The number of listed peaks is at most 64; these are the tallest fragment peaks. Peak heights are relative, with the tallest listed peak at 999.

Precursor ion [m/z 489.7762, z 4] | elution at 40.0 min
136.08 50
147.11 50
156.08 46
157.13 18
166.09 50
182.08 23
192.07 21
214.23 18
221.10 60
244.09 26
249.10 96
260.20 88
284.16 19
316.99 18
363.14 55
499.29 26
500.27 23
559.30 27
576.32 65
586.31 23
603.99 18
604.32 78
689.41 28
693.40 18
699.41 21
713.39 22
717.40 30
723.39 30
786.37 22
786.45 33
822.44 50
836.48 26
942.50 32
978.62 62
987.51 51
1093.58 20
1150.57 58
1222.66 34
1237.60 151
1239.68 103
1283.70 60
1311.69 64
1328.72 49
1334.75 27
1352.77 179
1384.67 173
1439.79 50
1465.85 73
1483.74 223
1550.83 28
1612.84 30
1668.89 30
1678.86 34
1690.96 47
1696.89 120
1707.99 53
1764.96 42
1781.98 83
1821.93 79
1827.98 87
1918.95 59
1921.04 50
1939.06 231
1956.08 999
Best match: (pyro)-QHNKILYRQFKQELK, 0.99
PTMs: cyclisation to pyroglutamate on the N-terminus
Molecular formula: C90H142N26O23
Precursor mass error: +0.8 ppm
Explained intensity: 57%
Protein match: Beta-1,4-glucuronyltransferase 1 (B4GAT1, O43505)
Precursor neutral mass: 1955.076 Da
What each peak is: 147.11 y1, 260.20 y2, 1239.68 y9, 1352.77 y10, 1465.85 y11, 1707.99 y13, 249.10 b2, 363.14 b3, 604.32 b5, 717.40 b6, 1311.69 b10, 1439.79 b11, 1696.89 b13, 603.99 b14+++, 499.29 y4-H2O, 500.27 y4-NH3, 1222.66 y9-NH3, 1334.75 y10-H2O, 1690.96 y13-NH3, 586.31 b5-H2O, 1550.83 b12-NH3, 1678.86 b13-H2O, 221.10 a2, 576.32 a5, 689.41 a6, 1283.70 a10, 1668.89 a13, 1956.08 prec, 136.08 immonium Y

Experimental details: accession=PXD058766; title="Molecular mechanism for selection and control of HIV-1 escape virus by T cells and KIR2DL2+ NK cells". Organisms in this study: Homo sapiens and Human immunodeficiency virus 1. Sample details: strain: CD4.221-C*12:02; material: B lymphoblastoid cells; treatment: HIV-1 NL4-3 infection; genotype: virus wild type; time: 3 days post infection; extract: HLA class I peptides (W6/32 immunoprecipitation); fraction: odd fraction pool. These are peptides measured without any protease digest. Recorded on Q Exactive HF.